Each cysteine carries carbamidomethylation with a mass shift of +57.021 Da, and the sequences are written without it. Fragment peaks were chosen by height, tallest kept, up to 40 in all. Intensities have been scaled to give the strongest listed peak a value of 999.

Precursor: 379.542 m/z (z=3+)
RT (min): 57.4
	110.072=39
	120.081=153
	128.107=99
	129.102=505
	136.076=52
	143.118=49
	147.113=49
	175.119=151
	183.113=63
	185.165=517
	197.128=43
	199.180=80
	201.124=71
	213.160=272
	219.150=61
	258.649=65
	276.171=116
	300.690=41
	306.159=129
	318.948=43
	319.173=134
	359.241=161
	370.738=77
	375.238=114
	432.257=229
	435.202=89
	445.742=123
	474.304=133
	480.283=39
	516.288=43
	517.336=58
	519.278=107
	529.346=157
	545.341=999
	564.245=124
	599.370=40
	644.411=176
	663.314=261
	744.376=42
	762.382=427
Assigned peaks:
175.119,y1
306.159,y2
435.202,y3
564.245,y4
663.314,y5
762.382,y6
445.742,y7²⁺
519.278,y8²⁺
375.238,b3
474.304,b4
744.376,y6-H2O
219.150,a2
120.081,immonium F
Candidate: VFKVVEEMR, probability 99%
PTMs: none
Chemical formula: C51H85N13O14S
Calculated monoisotopic mass: 1135.6060 Da
Matched intensity: 31%
Cleavages seen: 8 of 8
Source protein: Acidic fibroblast growth factor intracellular-binding protein (FIBP, O43427)
Residues: 144-152
Protein's organism: Homo sapiens

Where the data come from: Sample source (organism): Homo sapiens. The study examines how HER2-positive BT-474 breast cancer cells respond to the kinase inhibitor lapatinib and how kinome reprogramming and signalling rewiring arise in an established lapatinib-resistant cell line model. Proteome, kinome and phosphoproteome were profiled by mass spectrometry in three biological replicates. Experimental condition: material: cultured breast cancer cells. Proteolysis: trypsin. Ion dissociation was performed by HCD.